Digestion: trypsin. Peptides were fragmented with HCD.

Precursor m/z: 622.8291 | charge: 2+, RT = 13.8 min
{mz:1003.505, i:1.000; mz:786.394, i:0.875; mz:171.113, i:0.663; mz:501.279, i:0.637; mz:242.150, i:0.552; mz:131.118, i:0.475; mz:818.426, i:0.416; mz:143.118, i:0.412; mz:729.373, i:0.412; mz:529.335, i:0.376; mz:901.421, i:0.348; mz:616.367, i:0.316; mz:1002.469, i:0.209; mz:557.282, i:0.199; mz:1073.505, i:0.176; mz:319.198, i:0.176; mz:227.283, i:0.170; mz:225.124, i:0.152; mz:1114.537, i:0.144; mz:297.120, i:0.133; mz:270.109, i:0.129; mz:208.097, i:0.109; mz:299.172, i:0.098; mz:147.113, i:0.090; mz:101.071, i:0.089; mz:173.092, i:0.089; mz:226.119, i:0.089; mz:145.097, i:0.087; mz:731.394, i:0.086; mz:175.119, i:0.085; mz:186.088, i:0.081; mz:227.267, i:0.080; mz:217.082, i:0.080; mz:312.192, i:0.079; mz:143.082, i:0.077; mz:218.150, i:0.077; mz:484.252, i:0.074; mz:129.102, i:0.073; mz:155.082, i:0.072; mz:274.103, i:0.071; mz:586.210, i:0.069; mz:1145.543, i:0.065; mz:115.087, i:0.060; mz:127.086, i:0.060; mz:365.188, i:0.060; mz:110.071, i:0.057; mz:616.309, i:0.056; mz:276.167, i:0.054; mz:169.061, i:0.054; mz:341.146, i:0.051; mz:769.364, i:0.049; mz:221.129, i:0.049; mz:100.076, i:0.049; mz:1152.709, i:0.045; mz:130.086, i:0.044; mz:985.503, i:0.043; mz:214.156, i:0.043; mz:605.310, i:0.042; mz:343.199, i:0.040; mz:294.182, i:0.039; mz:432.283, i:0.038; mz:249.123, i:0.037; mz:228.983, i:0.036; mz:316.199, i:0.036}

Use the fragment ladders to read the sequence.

Precursor record: m/z 622.8291 | charge 2+ | neutral mass 1243.644 Da.

From a start of water plus a proton (19.018), the y ions read from the C-terminal end:
y1 147.113: +128.095 = K
y2 218.150: +71.037 = A
y3 319.198: +101.048 = T
y4 432.283: +113.085 = L/I
y5 529.335: +97.052 = P
y6 616.367: +87.032 = S
y7 731.394: +115.027 = D
y8 818.426: +87.032 = S
y10 1003.505: +185.079 = perhaps A + N, or G + Q (order unknown)
From the final y ion to the whole peptide (MH+): 241.15 = perhaps L/I + Q (order unknown)

b ladder, starting at 1.007 for a proton, read from the N-terminus:
b2 242.150: +241.143 = perhaps L/I + Q (order unknown)
b3 299.172: +57.022 = G

b 299.172 plus y 818.426 differs from the neutral mass plus two protons by 128.06 = Q

These singly charged ions give only part of the sequence: <gap 241.143>GQSDSPLTAK. L = Leu or Ile.

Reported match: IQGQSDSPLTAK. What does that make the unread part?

- IQ: calculated 241.143, observed 241.143
The peptide's calculated mass is 1243.641 Da.

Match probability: 99%
Fragment ions: 101.071 is imm. Q, 129.102 is y1-H2O, 130.086 is y1-NH3, 147.113 is y1, 214.156 is a2, 218.150 is y2, 225.124 is b2-NH3, 242.150 is b2, 294.182 is internal PLT-H2O, 299.172 is b3, 312.192 is internal PLT, 319.198 is y3, 432.283 is y4, 529.335 is y5, 557.282 is y11-H2O++, 616.367 is y6, 731.394 is y7, 818.426 is y8, 985.503 is y10-H2O, 1003.505 is y10, 1114.537 is y11-NH3